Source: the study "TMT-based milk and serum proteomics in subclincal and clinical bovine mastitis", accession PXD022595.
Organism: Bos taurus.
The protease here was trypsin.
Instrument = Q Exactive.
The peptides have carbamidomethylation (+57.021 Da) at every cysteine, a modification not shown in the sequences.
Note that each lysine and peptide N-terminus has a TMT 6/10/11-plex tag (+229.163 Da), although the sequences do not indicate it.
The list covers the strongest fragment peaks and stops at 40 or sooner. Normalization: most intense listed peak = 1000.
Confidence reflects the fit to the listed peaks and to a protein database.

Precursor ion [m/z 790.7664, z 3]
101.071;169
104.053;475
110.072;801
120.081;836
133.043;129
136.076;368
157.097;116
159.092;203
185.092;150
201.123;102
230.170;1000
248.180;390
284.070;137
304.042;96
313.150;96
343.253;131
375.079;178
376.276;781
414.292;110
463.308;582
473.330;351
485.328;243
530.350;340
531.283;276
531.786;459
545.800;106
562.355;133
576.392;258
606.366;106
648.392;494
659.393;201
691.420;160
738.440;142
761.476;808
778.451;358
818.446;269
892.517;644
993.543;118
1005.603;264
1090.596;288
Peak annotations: 376.276 y1 +K, 463.308 y2 +S, 576.392 y3 +I, 691.420 y4 +D, 778.451 y5 +S, 993.543 y7 +SQ, 1090.596 y8 +P, 545.800 y8^2, 343.253 b1 +L, 414.292 b2 +A, 485.328 b3 +A, 648.392 b4 +Y, 761.476 b5 +L, 892.517 b6 +M, 1005.603 b7 +L, 157.097 internal-SP-CO, 185.092 internal-SP, 201.123 internal-IS, 313.150 internal-PSQ, 101.071 imm. Q, 104.053 imm. M, 136.076 imm. Y, 230.170 tag ion
Call: LAAYLMLMGSPSQSDISK (near certain, 99%)
PTMs: only the fixed ones
Calculated monoisotopic mass: 2369.2740 Da
Precursor mass error: +1.4 ppm
Matched intensity: 61%
Bond coverage: 14 of 17
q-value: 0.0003
Protein's organism: Bos taurus
Precursor neutral mass: 2369.277 Da
Residues whose order the peaks leave open: M8-S10, S12-Q13